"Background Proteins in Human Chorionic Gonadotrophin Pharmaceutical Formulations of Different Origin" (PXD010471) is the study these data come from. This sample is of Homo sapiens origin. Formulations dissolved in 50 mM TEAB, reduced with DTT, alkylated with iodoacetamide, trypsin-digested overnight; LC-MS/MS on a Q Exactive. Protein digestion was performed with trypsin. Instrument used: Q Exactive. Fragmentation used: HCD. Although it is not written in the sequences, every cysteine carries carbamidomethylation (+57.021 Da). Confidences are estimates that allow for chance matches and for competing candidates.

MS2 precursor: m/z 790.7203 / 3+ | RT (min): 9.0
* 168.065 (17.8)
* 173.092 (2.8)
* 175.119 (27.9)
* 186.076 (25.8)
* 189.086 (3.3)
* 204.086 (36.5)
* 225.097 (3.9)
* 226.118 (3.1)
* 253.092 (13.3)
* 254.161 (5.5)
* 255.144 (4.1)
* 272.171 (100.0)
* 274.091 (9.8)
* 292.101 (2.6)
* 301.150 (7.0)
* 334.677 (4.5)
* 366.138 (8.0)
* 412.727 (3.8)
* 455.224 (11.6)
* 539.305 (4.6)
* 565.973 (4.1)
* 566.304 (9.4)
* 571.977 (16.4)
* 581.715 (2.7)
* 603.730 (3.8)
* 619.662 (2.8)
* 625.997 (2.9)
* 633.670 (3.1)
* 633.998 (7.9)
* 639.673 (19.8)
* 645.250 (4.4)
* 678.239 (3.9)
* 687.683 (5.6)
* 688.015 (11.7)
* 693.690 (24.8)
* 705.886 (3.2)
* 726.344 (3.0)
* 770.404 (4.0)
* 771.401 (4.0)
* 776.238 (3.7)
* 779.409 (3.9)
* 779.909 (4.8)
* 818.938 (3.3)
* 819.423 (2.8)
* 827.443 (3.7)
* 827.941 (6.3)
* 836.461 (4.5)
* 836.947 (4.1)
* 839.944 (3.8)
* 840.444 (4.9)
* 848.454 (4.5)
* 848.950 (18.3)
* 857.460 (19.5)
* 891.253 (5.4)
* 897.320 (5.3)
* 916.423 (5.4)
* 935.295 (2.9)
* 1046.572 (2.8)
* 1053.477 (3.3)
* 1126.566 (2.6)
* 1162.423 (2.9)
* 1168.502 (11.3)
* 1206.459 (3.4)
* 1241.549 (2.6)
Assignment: RPEREPPPT[Glycan:O-HexNAc1Hex1NeuAc1]PPRER
Probability: 0.90
Modifications: O-linked sugar of composition HexNAc1Hex1NeuAc1 on T9
Calculated monoisotopic mass: 2369.1347 Da
Mass error: +1.9 ppm
Bonds covered: 6 of 13
Source protein: Protein HEG homolog 1 (HEG1, Q9ULI3)
Organism: Homo sapiens
Residues whose order the peaks leave open: E3-R4, P6-R12
Explained peaks:
* 168.065 (17.8) [HexNAc-2H2O]
* 173.092 (2.8) [unknown]
* 175.119 (27.9) [y1+]
* 186.076 (25.8) [HexNAc-H2O]
* 189.086 (3.3) [unknown]
* 204.086 (36.5) [HexNAc]
* 225.097 (3.9) [unknown]
* 226.118 (3.1) [unknown]
* 253.092 (13.3) [unknown]
* 254.161 (5.5) [b2+]
* 255.144 (4.1) [unknown]
* 272.171 (100.0) [unknown]
* 274.091 (9.8) [NeuAc-H2O]
* 292.101 (2.6) [NeuAc]
* 301.150 (7.0) [unknown]
* 334.677 (4.5) [b5++]
* 366.138 (8.0) [HexHexNAc]
* 412.727 (3.8) [unknown]
* 455.224 (11.6) [unknown]
* 539.305 (4.6) [b4+]
* 565.973 (4.1) [unknown]
* 566.304 (9.4) [unknown]
* 571.977 (16.4) [Y0+++]
* 581.715 (2.7) [unknown]
* 603.730 (3.8) [unknown]
* 619.662 (2.8) [unknown]
* 625.997 (2.9) [unknown]
* 633.670 (3.1) [unknown]
* 633.998 (7.9) [unknown]
* 639.673 (19.8) [Y1+++]
* 645.250 (4.4) [unknown]
* 678.239 (3.9) [unknown]
* 687.683 (5.6) [unknown]
* 688.015 (11.7) [unknown]
* 693.690 (24.8) [unknown]
* 705.886 (3.2) [b12++]
* 726.344 (3.0) [unknown]
* 770.404 (4.0) [b13++]
* 771.401 (4.0) [unknown]
* 776.238 (3.7) [unknown]
* 779.409 (3.9) [y13++]
* 779.909 (4.8) [y13++ iso1]
* 818.938 (3.3) [unknown]
* 819.423 (2.8) [unknown]
* 827.443 (3.7) [unknown]
* 827.941 (6.3) [unknown]
* 836.461 (4.5) [unknown]
* 836.947 (4.1) [unknown]
* 839.944 (3.8) [unknown]
* 840.444 (4.9) [unknown]
* 848.454 (4.5) [unknown]
* 848.950 (18.3) [unknown]
* 857.460 (19.5) [Y0++]
* 891.253 (5.4) [unknown]
* 897.320 (5.3) [unknown]
* 916.423 (5.4) [unknown]
* 935.295 (2.9) [unknown]
* 1046.572 (2.8) [y9+]
* 1053.477 (3.3) [unknown]
* 1126.566 (2.6) [unknown]
* 1162.423 (2.9) [unknown]
* 1168.502 (11.3) [unknown]
* 1206.459 (3.4) [unknown]
* 1241.549 (2.6) [unknown]